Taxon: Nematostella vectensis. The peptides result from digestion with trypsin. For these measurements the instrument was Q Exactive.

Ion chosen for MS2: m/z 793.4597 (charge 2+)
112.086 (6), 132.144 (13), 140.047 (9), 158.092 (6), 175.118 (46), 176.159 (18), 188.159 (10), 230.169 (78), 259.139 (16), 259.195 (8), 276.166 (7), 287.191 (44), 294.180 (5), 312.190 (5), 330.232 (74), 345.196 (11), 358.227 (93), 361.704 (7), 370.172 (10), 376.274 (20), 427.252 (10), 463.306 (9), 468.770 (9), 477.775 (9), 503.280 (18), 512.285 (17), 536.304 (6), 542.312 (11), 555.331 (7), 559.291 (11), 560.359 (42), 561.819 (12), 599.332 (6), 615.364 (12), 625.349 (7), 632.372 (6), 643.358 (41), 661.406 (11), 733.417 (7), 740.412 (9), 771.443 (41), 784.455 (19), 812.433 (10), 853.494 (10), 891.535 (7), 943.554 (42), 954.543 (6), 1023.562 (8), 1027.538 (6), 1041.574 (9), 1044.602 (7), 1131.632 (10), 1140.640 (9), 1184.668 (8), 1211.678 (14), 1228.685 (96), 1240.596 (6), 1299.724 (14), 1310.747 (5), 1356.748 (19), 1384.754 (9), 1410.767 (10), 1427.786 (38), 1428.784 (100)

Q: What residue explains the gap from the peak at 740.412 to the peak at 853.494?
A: It works out to 113.082, which fits leucine or isoleucine (L/I) (residue mass 113.084).

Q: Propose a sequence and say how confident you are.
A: [+229.1629]-GAPSTPLTSVAVTR (prob. 99%)

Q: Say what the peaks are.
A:
| m/z | ion |
|---|---|
| 112.09 | immonium R-NH3 |
| 158.09 | y1-NH3 |
| 175.12 | y1 |
| 230.17 | intact tag |
| 259.14 | y2-NH3 |
| 259.20 | a1 |
| 276.17 | y2 |
| 287.19 | b1 |
| 294.18 | TPL-H2O internal |
| 312.19 | TPL internal |
| 330.23 | a2 |
| 358.23 | b2 |
| 542.31 | b4 |
| 615.36 | a5 |
| 625.35 | b5-H2O |
| 632.37 | y6 |
| 643.36 | b5 |
| 733.42 | y7 |
| 740.41 | b6 |
| 784.46 | prec-H2O++ |
| 853.49 | b7 |
| 943.55 | y9 |
| 954.54 | b8 |
| 1023.56 | b9-H2O |
| 1041.57 | b9 |
| 1044.60 | y10 |
| 1131.63 | y11 |
| 1140.64 | b10 |
| 1211.68 | b11 |
| 1228.69 | y12 |
| 1299.72 | y13 |
| 1310.75 | b12 |

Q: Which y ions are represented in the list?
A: y1, y2, y6, y7, y9, y10, y11, y12 and y13.

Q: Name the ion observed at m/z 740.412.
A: Peak m/z 740.412 -> b6: the first 6 residues (GAPSTP), charge 1+.